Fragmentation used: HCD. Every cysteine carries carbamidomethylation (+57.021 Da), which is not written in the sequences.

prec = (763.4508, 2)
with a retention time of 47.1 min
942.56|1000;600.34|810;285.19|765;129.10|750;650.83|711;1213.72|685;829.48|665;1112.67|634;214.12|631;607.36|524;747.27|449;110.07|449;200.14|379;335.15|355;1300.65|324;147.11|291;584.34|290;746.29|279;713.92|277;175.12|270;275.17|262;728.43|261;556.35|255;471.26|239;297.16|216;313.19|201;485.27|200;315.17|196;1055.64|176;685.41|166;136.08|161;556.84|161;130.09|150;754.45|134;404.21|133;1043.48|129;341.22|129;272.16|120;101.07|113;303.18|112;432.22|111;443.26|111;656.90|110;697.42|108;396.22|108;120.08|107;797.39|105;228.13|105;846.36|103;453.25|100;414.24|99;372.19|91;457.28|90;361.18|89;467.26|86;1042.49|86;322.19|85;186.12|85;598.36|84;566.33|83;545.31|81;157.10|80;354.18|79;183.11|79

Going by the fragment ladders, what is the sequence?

Charge 2+ and m/z 763.4508 put the neutral mass of the precursor at 1524.887 Da.

y series, C-terminal end first, starting from the mass of water plus a proton (19.018):
y1 147.11: +128.09 = K
y 275.17: +128.06 = tentatively Q, or A + G, order unknown
y 404.21: +129.04 = E
y 600.34: +196.13 = tentatively P + V, order unknown
y 728.43: +128.09 = K
y 829.48: +101.05 = T
y 942.56: +113.08 = L/I
y 1055.64: +113.08 = L/I
y 1112.67: +57.03 = G
y 1213.72: +101.05 = T
The whole peptide (MH+) lies 312.17 above the last y ion, matching a gap that this step does not resolve

Stepping through the b ions from the N-terminus, beginning from a proton (1.007):
b 157.10: +156.09 = tentatively R, or G + V, order unknown
b 214.12: +57.02 = G
b 313.19: +99.07 = V
b 414.24: +101.05 = T
b 471.26: +57.02 = G
b 584.34: +113.08 = L/I
b 697.42: +113.08 = L/I

Sequence with mass gaps: [gap 156.09]GVTGLLTK[gap 196.13]E[gap 128.06]K. Mass does not tell L from I, so L stands for either.

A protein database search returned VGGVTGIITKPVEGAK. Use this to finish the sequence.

VG weighs 156.090, for the gap of 156.09.
PV weighs 196.121, for the gap of 196.13.
GA weighs 128.059, for the gap of 128.06.
Total: 1524.888 Da calculated, 1524.887 Da from the precursor.

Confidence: 0.99
Fragment annotation:
m/z 129.10: a2
m/z 130.09: y1-17
m/z 147.11: y1
m/z 157.10: b2
m/z 186.12: a3
m/z 200.14: y2-18
m/z 214.12: b3
m/z 272.16: internal-TGI
m/z 275.17: y3
m/z 285.19: a4
m/z 313.19: b4
m/z 315.17: internal-GGVT
m/z 396.22: b5-18
m/z 404.21: y4
m/z 414.24: b5
m/z 443.26: a6
m/z 453.25: b6-18
m/z 471.26: b6
m/z 485.27: y5-18
m/z 556.35: a7
m/z 556.84: y11(2+)
m/z 566.33: b7-18
m/z 584.34: b7
m/z 598.36: y12-18(2+)
m/z 600.34: y6
m/z 607.36: y12(2+)
m/z 656.90: y13(2+)
m/z 685.41: y14(2+)
m/z 697.42: b8
m/z 713.92: y15(2+)
m/z 728.43: y7
m/z 754.45: prec-18(2+)
m/z 829.48: y8
m/z 942.56: y9
m/z 1055.64: y10
m/z 1112.67: y11
m/z 1213.72: y12